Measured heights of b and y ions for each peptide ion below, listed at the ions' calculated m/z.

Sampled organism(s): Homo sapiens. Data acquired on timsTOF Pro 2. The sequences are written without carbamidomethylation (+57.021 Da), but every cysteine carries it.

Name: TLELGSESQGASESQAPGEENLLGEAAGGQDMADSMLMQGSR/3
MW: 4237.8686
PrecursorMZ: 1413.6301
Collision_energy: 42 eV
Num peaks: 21
319.172 100 y_3+
447.231 44 y_4+
578.271 71 y_5+
691.356 34 y_6+
730.362 66 b_7+
909.428 33 y_8+
945.452 34 b_9+
956.403 53 y_19++
1012.945 57 y_20++
1024.455 35 y_9+
1073.511 17 b_11+
1191.030 46 y_23++
1226.533 21 y_11+
1289.586 35 b_13+
1332.589 60 y_26++
1368.107 55 y_27++
1376.618 18 b_14+
1504.676 45 b_15+
1575.713 60 b_16+
1583.661 35 y_15+
1583.690 41 y_31++

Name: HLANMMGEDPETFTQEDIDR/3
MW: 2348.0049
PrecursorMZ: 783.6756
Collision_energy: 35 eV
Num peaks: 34
251.150 58 b_2+
290.146 73 y_2+
349.659 81 b_6++
378.170 27 b_7++
388.183 56 y_6++
403.230 55 y_3+
436.230 52 b_4+
438.707 66 y_7++
512.241 63 y_8++
518.257 28 y_4+
548.731 68 b_10++
562.765 85 y_9++
567.271 89 b_5+
613.252 75 b_11++
627.286 92 y_10++
647.299 74 y_5+
663.776 52 b_12++
675.812 62 y_11++
698.311 71 b_6+
733.326 55 y_12++
755.333 17 b_7+
775.358 64 y_6+
826.358 40 y_14++
876.406 90 y_7+
884.375 100 b_8+
916.385 28 b_16++
999.402 86 b_9+
1023.474 65 y_8+
1124.522 82 y_9+
1225.498 43 b_11+
1253.564 8 y_10+
1326.545 37 b_12+
1350.617 55 y_11+
1651.708 15 y_14+

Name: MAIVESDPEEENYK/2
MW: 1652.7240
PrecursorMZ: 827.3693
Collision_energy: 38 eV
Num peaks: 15
316.169 89 b_3+
415.237 28 b_4+
424.219 98 y_3+
544.280 93 b_5+
553.262 40 y_4+
631.312 46 b_6+
682.304 46 y_5+
746.339 90 b_7+
811.347 74 y_6+
908.400 100 y_7+
972.434 26 b_9+
1023.427 43 y_8+
1110.459 56 y_9+
1239.501 65 y_10+
1338.570 49 y_11+

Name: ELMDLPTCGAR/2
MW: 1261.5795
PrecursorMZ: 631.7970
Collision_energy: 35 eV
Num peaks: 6
661.309 33 y_6+
774.393 89 y_7+
800.386 33 b_7+
889.420 100 y_8+
960.417 30 b_8+
1020.460 90 y_9+

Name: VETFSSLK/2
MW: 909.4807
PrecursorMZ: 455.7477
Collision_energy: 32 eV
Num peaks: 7
260.197 60 y_2+
434.261 100 y_4+
564.266 36 b_5+
581.329 68 y_5+
651.298 19 b_6+
682.377 36 y_6+
811.420 44 y_7+

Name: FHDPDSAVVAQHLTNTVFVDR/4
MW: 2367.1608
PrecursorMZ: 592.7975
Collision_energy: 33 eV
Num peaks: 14
285.135 68 b_2+
385.659 55 b_7++
389.214 41 y_3+
400.162 67 b_3+
536.283 100 y_4+
635.351 96 y_5+
699.273 32 b_6+
700.868 54 y_12++
770.310 42 b_7+
869.379 37 b_8+
951.489 34 y_8+
1064.573 16 y_9+
1167.543 42 b_11+
1201.632 21 y_10+

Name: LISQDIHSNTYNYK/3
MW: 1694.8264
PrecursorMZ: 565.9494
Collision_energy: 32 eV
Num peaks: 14
310.176 70 y_2+
424.219 52 y_3+
445.206 43 y_7++
570.278 92 y_9++
587.282 85 y_4+
627.791 85 y_10++
688.330 30 y_5+
735.336 82 y_12++
802.373 61 y_6+
807.436 100 b_7+
889.405 52 y_7+
1026.464 57 y_8+
1139.548 47 y_9+
1254.575 46 y_10+

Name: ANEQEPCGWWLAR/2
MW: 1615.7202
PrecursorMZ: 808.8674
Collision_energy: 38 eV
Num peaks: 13
315.130 100 b_3+
359.240 25 y_3+
443.188 54 b_4+
545.319 39 y_4+
572.231 40 b_5+
731.399 52 y_5+
788.420 49 y_6+
829.315 45 b_7+
948.451 76 y_7+
1045.504 77 y_8+
1174.546 9 y_9+
1258.495 32 b_10+
1302.605 36 y_10+